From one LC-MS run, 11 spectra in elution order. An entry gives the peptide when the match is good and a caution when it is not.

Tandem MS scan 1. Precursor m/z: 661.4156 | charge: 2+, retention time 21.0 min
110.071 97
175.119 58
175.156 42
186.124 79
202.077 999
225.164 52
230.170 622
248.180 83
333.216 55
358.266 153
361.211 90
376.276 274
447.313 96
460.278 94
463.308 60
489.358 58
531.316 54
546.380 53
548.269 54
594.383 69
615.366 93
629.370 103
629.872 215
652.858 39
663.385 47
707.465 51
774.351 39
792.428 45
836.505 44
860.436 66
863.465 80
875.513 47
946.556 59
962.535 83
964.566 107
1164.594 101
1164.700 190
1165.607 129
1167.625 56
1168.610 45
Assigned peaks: 376.276 y1 | 447.313 y2 | 594.383 y3 | 707.465 y4 | 836.505 y5 | 964.566 y6 | 358.266 b1 | 615.366 b3 | 875.513 b5 | 946.556 b6 | 230.170 tag ion
Interpretation: (+229.16)-KQEIFAK(+229.16)
Assignment confidence: about even
Lower-ranked matches: K(+229.16)QEIFAK(+229.16) [about even]
Same sequence; the site is what is uncertain.

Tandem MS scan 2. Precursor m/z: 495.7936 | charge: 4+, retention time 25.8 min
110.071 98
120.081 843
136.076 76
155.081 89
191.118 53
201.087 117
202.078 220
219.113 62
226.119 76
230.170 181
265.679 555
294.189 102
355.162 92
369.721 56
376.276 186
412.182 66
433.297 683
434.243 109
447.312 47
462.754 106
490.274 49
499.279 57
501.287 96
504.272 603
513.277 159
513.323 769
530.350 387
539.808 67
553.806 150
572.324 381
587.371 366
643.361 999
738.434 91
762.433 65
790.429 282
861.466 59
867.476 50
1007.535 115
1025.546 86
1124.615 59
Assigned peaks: 376.276 y1 | 501.287 b3 | 572.324 b4 | 643.361 b5 | 790.429 b6 | 861.466 b7 | 762.433 a6 | 120.081 F immonium | 230.170 tag ion
Interpretation: (+229.16)-EAAAAFAEK(+229.16)QQK(+229.16) with an M+1 precursor
Assignment confidence: almost certain
Lower-ranked matches: nothing close
PTMs: a TMT 6/10/11-plex tag on the N-terminus, a TMT 6/10/11-plex tag on K9 and a TMT 6/10/11-plex tag on K12

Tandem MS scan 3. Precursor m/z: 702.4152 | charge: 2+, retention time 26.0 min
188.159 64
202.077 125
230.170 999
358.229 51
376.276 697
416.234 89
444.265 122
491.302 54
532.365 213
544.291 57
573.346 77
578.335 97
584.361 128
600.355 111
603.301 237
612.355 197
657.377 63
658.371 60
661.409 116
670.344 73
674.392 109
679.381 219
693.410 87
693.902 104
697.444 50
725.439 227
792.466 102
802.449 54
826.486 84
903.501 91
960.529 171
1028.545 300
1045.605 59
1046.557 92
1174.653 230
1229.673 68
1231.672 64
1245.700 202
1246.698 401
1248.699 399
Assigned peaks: 376.276 y1 | 416.234 b2 | 544.291 b3 | 657.377 b4 | 1028.545 b7 | 693.410 prec-18^2 | 693.902 prec-17^2 | 230.170 tag ion
Interpretation: (+229.16)-ADQIIEQ(+0.98)K(+229.16)
Assignment confidence: less likely
Lower-ranked matches: nothing close

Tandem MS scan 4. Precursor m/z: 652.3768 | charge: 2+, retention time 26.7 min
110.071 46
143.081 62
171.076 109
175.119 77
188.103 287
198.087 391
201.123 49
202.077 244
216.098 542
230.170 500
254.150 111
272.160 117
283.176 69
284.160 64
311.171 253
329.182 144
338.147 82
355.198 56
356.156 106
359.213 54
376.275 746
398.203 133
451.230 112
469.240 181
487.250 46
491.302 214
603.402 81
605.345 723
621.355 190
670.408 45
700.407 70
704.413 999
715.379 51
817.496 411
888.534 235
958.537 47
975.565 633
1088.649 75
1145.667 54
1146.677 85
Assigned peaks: 376.275 y1 | 491.302 y2 | 605.345 y3 | 704.413 y4 | 817.496 y5 | 888.534 y6 | 975.565 y7 | 1088.649 y8 | 216.098 b2 | 329.182 b3 | 487.250 b5 | 958.537 y7-17 | 198.087 b2-18 | 311.171 b3-18 | 398.203 b4-18 | 469.240 b5-18 | 188.103 a2 | 201.123 int IS | 254.150 int ISA-18 | 272.160 int ISA | 230.170 tag ion
Interpretation: NTISAIVNDK(+229.16)
Assignment confidence: almost certain
Lower-ranked matches: nothing close
PTMs: a TMT 6/10/11-plex tag on K10

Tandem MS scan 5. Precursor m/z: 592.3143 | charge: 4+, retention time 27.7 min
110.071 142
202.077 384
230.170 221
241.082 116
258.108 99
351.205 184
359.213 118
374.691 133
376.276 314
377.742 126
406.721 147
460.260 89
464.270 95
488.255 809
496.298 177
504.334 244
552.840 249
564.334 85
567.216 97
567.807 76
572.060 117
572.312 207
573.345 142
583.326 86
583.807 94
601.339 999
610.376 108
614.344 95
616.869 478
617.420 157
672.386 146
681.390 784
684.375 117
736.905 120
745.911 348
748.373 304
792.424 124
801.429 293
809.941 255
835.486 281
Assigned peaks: 376.276 y1 | 610.376 y3 | 835.486 y5 | 496.298 y6^2 | 552.840 y7^2 | 616.869 y8^2 | 681.390 y9^2 | 745.911 y10^2 | 809.941 y11^2 | 359.213 b1 | 488.255 b2 | 601.339 b3 | 748.373 b4 | 672.386 y9-18^2 | 736.905 y10-18^2 | 801.429 y11-17^2 | 583.326 b3-18 | 684.375 b4-64 | 460.260 a2 | 573.345 a3 | 258.108 int QE | 230.170 tag ion
Interpretation: (+229.16)-EELM(+15.99)QEEQIRPQSFK(+229.16)
Assignment confidence: almost certain
Lower-ranked matches: nothing close
PTMs: a TMT 6/10/11-plex tag on the N-terminus, oxidation on M4 and a TMT 6/10/11-plex tag on K15; Termini: one end was not made by the enzyme

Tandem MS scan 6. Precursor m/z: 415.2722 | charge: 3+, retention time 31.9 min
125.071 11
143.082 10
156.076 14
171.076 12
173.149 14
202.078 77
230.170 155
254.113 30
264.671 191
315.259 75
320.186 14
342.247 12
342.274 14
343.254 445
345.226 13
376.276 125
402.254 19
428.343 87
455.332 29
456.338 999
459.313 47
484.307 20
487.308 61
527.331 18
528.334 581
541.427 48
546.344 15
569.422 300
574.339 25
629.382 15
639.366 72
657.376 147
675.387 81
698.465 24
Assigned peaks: 376.276 y1 | 459.313 y2 | 546.344 y3 | 675.387 y4 | 343.254 b1 | 456.338 b2 | 569.422 b3 | 698.465 b4 | 528.334 y3-18 | 264.671 y3-18^2 | 657.376 y4-18 | 315.259 a1 | 428.343 a2 | 541.427 a3 | 143.082 int ST(-18.01)-28 | 171.076 int ST(-18.01) | 230.170 tag ion
Interpretation: (+229.16)-LLIEST(-18.01)K(+229.16)
Assignment confidence: more likely than not
Lower-ranked matches: (+229.16)-LLIES(-18.01)TK(+229.16) [less likely]
Same sequence; the site is what is uncertain.

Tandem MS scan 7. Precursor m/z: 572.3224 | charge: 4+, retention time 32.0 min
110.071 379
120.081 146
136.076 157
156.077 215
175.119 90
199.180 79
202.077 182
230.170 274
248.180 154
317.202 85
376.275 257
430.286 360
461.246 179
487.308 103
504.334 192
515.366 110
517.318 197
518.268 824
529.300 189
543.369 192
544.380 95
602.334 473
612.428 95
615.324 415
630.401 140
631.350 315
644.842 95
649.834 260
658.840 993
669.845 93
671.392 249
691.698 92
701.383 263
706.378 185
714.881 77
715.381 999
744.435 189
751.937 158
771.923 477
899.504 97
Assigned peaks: 175.119 y1 | 461.246 y5 | 518.268 y6 | 631.350 y7 | 744.435 y8 | 529.300 b5^2 | 615.324 b7^2 | 658.840 b8^2 | 715.381 b9^2 | 771.923 b10^2 | 649.834 b8-18^2 | 706.378 b9-18^2 | 230.170 tag ion
Interpretation: (+229.16)-EK(+229.16)PEN(+0.98)GDSIIILGGATGR
Assignment confidence: highly likely
Lower-ranked matches: nothing close
PTMs: a TMT 6/10/11-plex tag on the N-terminus, a TMT 6/10/11-plex tag on K2 and deamidation on N5

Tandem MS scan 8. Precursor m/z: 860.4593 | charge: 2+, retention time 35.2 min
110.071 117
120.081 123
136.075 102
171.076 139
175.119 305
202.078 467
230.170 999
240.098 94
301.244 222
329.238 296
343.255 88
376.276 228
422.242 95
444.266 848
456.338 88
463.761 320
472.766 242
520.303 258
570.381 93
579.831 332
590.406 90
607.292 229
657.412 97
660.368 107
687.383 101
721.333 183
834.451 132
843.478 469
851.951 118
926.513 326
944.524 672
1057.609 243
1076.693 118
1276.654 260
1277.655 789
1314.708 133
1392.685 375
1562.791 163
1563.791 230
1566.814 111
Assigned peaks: 175.119 y1 | 660.368 y6 | 1276.654 y12 | 329.238 b1 | 444.266 b2 | 687.383 b5 | 834.451 b6 | 301.244 a1 | 851.951 prec-17^2 | 120.081 F immonium | 230.170 tag ion
Interpretation: (+229.16)-VN(+0.98)SGVFPEVSGLER
Assignment confidence: highly likely
Lower-ranked matches: nothing close
PTMs: a TMT 6/10/11-plex tag on the N-terminus and deamidation on N2

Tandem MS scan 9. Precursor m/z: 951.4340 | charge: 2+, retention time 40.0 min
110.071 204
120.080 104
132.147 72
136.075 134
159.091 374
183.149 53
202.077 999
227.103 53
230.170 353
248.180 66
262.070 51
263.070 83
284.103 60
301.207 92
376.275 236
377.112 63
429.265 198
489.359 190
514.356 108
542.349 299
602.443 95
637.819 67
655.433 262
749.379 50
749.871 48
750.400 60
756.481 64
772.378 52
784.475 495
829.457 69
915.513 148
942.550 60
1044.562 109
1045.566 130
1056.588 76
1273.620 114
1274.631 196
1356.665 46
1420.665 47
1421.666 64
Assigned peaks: 301.207 b1 | 429.265 b2 | 542.349 b3 | 655.433 b4 | 784.475 b5 | 915.513 b6 | 1044.562 b7 | 1273.620 b9 | 1420.665 b10 | 1356.665 b10-64 | 514.356 a3 | 756.481 a5 | 377.112 int NDM(+15.99) | 136.075 Y immonium | 159.091 W immonium | 230.170 tag ion | 1045.566 b7 iso1 | 1421.666 b10 iso1
Interpretation: (+229.16)-AQILQ(+0.98)MENDM(+15.99)WNY
Assignment confidence: almost certain
Lower-ranked matches: nothing close
PTMs: a TMT 6/10/11-plex tag on the N-terminus, deamidation on Q5 and oxidation on M10

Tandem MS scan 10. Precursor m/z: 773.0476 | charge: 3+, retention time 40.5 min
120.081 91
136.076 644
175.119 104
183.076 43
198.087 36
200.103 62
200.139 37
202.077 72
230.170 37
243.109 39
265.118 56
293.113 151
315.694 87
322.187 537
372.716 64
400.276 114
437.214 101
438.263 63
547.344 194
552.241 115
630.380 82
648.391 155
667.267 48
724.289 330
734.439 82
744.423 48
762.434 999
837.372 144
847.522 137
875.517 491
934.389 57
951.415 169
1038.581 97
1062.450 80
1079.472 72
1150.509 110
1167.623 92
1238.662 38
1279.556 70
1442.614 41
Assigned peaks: none
Interpretation: no reliable match

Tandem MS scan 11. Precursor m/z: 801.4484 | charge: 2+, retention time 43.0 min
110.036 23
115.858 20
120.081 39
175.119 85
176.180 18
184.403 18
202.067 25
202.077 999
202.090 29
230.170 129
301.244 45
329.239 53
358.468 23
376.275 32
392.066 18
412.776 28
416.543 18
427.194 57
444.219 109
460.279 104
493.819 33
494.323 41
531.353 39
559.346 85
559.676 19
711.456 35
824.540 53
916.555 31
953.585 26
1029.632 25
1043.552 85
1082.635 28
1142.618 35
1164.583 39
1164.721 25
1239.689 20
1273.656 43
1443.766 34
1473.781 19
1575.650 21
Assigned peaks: 175.119 y1 | 444.219 y4 | 1043.552 y9 | 1142.618 y10 | 1273.656 y11 | 329.239 b1 | 460.279 b2 | 559.346 b3 | 916.555 b6 | 1029.632 b7 | 427.194 y4-17 | 301.244 a1 | 531.353 a3 | 120.081 F immonium | 230.170 tag ion
Interpretation: (+229.16)-VMVPLFIEPGDR
Assignment confidence: almost certain
Lower-ranked matches: nothing close
PTMs: a TMT 6/10/11-plex tag on the N-terminus

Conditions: Source organism: Chryseobacterium sp. P567. Experimental condition: strain: WX1; material: cells; time: 24 h; medium: doxycycline degradation medium. Digestion: trypsin. Instrument used: Orbitrap Exploris 480. Fragmentation used: HCD.